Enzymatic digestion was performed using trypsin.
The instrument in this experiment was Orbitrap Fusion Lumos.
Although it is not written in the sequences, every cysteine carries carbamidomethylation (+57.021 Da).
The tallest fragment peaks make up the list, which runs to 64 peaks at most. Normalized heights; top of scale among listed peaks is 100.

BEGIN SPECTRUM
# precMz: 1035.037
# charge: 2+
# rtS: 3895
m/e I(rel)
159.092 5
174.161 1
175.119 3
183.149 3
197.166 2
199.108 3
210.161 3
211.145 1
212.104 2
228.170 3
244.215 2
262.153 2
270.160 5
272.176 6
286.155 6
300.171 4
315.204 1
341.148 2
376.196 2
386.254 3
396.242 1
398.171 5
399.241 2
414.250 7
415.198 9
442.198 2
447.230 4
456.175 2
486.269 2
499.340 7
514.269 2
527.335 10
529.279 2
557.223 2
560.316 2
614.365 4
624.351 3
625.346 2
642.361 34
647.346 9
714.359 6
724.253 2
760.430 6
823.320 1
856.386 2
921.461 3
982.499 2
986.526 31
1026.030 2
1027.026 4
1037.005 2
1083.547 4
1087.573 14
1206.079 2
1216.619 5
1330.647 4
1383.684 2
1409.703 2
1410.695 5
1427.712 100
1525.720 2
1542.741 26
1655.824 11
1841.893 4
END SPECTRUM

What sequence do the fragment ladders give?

Precursor: m/z 1035.037; charge: 2+; neutral mass: 2068.059 Da.

y series (read from the C-terminus; start 19.018, water plus a proton):
y1 175.119: +156.101 = R
y2 262.153: +87.034 = S
y3 376.196: +114.043 = N
y4 447.230: +71.034 = A
y5 560.316: +113.086 = L/I
y6 647.346: +87.030 = S
y7 760.430: +113.084 = L/I
y9 986.526: +226.096 = a gap that could be E + P
y10 1087.573: +101.047 = T
y11 1216.619: +129.046 = E
y13 1427.712: +211.093 = a gap that could be N + P
y14 1542.741: +115.029 = D
y15 1655.824: +113.083 = L/I
y16 1841.893: +186.069 = W
Difference between MH+ and the last y ion: 227.17 = a gap that could be K + V

From the N-terminus, the b series, with one proton (1.007) as its origin:
b2 228.170: +227.163 = a gap that could be K + V
b3 414.250: +186.080 = W
b4 527.335: +113.085 = L/I
b5 642.361: +115.026 = D
b? 982.499: +340.138 = an unresolved gap
b? 1083.547: +101.048 = T

Together the steps give <227.163>WLD<211.093>ET<226.096>LSLANSR, with each open stretch written as its mass. Any L could be I.

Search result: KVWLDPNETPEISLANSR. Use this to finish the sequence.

Gap 227.163 -> KV (227.163)
Gap 211.093 -> PN (211.096)
Gap 226.096 -> PE (226.095)
Peptide mass: 2068.059 Da (calculated).

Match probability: 99%
Assignments:
- 159.092: immonium W
- 175.119: y1+
- 199.108: internal TP
- 210.161: b2-H2O+
- 211.145: b2-NH3+
- 212.104: internal PN
- 228.170: b2+
- 262.153: y2+
- 272.176: internal WL-CO
- 286.155: internal VW
- 300.171: internal WL
- 341.148: internal PNE
- 376.196: y3+
- 386.254: a3+
- 396.242: b3-H2O+
- 399.241: internal VWL
- 414.250: b3+
- 415.198: internal WLD
- 447.230: y4+
- 456.175: internal DPNE
- 499.340: a4+
- 514.269: internal VWLD
- 527.335: b4+
- 560.316: y5+
- 614.365: a5+
- 624.351: b5-H2O+
- 642.361: b5+
- 647.346: y6+
- 714.359: y13++
- 760.430: y7+
- 921.461: y16++
- 982.499: b8+
- 986.526: y9+
- 1026.030: p-H2O++
- 1083.547: b9+
- 1087.573: y10+
- 1216.619: y11+
- 1409.703: y13-H2O+
- 1410.695: y13-NH3+
- 1427.712: y13+
- 1525.720: y14-NH3+
- 1542.741: y14+
- 1655.824: y15+
- 1841.893: y16+